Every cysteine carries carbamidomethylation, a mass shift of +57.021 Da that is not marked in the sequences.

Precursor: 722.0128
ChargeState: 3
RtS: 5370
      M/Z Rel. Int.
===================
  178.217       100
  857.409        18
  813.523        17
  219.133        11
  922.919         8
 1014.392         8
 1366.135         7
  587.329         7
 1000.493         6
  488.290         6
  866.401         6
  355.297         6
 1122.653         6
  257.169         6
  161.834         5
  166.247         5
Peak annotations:
| m/z | ion |
|---|---|
| 219.133 | y2 |
| 857.409 | b14++ |
| 922.919 | b15++ |
Peptide call: YK[+114.0429]AISEELDHALNDMTSI, 60%
Precursor neutral mass: 2163.017 Da

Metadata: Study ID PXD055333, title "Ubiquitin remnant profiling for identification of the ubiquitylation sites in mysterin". Sample: Homo sapiens. Experimental condition: strain: HEK293T; material: cells; extract: K-ε-GG ubiquitin remnant peptide enrichment. The protein sample was treated with trypsin for digestion. The instrument in this experiment was Orbitrap Fusion Lumos; ions were fragmented by HCD.